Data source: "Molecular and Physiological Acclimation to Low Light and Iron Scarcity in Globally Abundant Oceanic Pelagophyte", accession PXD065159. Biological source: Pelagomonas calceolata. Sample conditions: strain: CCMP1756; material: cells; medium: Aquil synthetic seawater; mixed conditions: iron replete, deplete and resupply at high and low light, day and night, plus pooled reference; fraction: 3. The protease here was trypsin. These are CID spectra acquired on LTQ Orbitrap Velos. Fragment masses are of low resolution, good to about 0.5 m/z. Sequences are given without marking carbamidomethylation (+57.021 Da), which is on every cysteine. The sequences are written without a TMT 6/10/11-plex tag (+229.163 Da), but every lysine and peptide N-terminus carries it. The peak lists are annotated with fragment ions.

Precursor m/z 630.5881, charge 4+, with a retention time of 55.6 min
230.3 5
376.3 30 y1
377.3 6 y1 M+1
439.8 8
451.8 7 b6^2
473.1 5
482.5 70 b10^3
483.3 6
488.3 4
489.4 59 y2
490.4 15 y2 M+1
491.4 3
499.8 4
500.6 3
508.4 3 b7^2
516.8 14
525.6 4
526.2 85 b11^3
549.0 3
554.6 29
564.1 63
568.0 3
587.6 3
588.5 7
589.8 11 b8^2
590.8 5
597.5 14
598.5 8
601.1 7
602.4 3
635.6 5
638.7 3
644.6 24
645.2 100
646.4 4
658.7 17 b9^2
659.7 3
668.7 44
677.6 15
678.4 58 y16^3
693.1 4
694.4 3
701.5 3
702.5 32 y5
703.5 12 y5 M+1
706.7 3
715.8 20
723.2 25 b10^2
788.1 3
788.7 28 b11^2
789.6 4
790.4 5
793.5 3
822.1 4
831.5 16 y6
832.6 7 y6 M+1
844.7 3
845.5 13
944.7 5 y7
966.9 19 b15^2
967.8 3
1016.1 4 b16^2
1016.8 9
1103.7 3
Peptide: TREGNDLYHEMIEGGVIK
ID confidence: secure
Other possibilities: nothing close
PTMs: only the fixed ones
Chemical formula: C104[13C]8H181N27[15N]2O34S
Theoretical neutral mass: 2518.3256 Da
Bonds covered: 12 of 17
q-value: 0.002
Protein: ATP synthase subunit beta (PECAL_5P13680, A0A8J2STP4)
Position in protein: 204-221
Taxon: Pelagomonas calceolata